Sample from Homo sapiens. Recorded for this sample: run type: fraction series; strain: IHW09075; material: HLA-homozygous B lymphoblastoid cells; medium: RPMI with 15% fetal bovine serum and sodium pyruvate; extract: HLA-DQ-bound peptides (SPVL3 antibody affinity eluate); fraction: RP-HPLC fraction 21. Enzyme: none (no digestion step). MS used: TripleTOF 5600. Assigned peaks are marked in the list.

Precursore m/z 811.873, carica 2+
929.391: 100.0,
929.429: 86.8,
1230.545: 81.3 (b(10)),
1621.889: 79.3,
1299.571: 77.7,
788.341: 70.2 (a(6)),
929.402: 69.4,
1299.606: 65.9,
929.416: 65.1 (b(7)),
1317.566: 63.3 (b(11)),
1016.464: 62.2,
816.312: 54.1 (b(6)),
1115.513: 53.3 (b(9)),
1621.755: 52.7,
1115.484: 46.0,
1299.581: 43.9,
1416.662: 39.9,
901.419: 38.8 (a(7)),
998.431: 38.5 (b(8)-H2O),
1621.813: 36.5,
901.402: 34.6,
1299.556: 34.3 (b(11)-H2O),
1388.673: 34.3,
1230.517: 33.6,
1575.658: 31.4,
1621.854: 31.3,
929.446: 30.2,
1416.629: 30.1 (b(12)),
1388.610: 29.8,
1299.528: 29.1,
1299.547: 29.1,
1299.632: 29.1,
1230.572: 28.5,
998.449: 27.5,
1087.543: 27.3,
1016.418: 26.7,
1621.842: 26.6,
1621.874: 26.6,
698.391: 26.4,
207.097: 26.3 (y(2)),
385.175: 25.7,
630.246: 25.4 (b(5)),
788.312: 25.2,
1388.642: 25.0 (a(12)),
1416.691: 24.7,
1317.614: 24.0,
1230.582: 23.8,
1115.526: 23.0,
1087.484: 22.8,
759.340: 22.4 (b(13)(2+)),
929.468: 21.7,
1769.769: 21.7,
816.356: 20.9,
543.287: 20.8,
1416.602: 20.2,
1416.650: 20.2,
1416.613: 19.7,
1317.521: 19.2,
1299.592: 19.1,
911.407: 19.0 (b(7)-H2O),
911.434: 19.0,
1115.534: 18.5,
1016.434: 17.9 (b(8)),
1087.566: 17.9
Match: EDRDNWISVDSVTS (99%)
PTMs: none | Formula: C67H103N19O28 | Bond coverage: 9 of 13 | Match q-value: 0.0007 | From protein: Desmoglein-2 (DSG2, Q14126) | Residues: 432-445 | Order taken from the database: E1-N5